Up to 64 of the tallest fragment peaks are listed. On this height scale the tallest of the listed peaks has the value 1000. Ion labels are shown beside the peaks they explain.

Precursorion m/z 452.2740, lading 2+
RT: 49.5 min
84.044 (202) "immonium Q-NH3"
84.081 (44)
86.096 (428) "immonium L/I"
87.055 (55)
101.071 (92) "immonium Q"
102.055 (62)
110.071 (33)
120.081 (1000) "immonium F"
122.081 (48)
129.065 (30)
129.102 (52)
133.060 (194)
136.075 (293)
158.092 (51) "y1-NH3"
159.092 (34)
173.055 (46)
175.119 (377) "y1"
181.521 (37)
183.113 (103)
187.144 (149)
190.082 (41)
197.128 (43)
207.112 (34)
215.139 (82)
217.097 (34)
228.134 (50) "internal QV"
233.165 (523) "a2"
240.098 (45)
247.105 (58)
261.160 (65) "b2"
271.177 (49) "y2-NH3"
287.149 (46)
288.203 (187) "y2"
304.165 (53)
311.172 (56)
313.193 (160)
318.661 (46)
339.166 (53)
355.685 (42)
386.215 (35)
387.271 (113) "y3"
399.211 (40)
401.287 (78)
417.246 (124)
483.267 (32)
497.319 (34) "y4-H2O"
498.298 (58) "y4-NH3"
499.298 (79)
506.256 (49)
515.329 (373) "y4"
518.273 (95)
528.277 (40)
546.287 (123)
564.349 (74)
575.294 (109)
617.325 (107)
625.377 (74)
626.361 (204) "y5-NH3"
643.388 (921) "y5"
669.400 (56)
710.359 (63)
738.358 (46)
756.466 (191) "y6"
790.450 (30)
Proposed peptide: FLQQVLR
Confidence in the match: near certain
Elemental formula: C42H70N12O10
Mass error: -0.4 ppm
Protein: Protein ACTIVITY OF BC1 COMPLEX KINASE 3 (KIW84_034991, A0A9D4Y2G7)
Residues the ladder does not order: none

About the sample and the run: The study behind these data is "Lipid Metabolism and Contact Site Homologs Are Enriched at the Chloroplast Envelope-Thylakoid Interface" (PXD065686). The material is from Lathyrus oleraceus. Protease used: trypsin. The measurements were made on Orbitrap Eclipse.